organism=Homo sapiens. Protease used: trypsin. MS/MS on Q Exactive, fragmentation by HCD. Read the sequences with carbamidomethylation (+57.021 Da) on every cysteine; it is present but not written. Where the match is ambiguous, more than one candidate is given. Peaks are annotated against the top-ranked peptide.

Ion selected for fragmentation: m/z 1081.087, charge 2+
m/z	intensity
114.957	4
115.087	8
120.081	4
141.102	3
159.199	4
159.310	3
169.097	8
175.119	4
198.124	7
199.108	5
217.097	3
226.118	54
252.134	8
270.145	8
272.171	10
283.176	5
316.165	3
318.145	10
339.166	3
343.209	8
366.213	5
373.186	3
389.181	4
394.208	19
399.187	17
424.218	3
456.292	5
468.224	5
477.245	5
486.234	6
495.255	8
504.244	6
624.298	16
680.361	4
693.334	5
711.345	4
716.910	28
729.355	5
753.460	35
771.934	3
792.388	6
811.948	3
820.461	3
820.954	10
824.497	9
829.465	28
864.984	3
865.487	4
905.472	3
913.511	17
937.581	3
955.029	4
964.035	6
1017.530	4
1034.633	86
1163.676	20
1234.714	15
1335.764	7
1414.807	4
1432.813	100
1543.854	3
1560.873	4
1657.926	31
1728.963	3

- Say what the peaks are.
  120.081 → immonium F
141.102 → internal PA-CO
169.097 → internal PA
175.119 → y(1)
198.124 → internal PQ-CO
199.108 → internal TP
217.097 → b(2)-H2O
226.118 → internal PQ
252.134 → internal TPA-H2O
270.145 → internal TPA
272.171 → y(2)
318.145 → b(3)-H2O
343.209 → y(3)
394.208 → internal PAPQ
399.187 → internal PTAE
424.218 → internal PQPT
456.292 → y(4)
486.234 → b(5)-H2O
495.255 → internal PQPTA
504.244 → b(5)
624.298 → internal PQPTAE
711.345 → b(7)-H2O
716.910 → y(14)^2
729.355 → b(7)
753.460 → y(7)
771.934 → y(15)-H2O^2
820.461 → y(16)-H2O^2
820.954 → y(16)-NH3^2
824.497 → y(8)
829.465 → y(16)^2
864.984 → y(17)^2
865.487 → y(17)^2 iso1
913.511 → y(18)^2
937.581 → y(9)
955.029 → y(19)-H2O^2
964.035 → y(19)^2
1034.633 → y(10)
1163.676 → y(11)
1234.714 → y(12)
1335.764 → y(13)
1414.807 → y(14)-H2O
1432.813 → y(14)
1543.854 → y(15)-NH3
1560.873 → y(15)
1657.926 → y(16)
1728.963 → y(17)

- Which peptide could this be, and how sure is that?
  FSTPAPQPTAEPLAPTVLAPR, probability 0.99

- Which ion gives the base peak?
  The signal at m/z 1432.813 corresponds to y(14), namely the last 14 residues (PTAEPLAPTVLAPR), charge 1+.

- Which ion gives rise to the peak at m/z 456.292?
  The peak at m/z 456.292 comes from y(4), that is, the last 4 residues (LAPR), charge 1+.

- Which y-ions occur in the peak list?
  y1, y2, y3, y4, y7, y8, y9, y10, y11, y12, y13, y14, y15, y16, y17, y18 and y19.

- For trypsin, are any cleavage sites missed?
  Count: 0.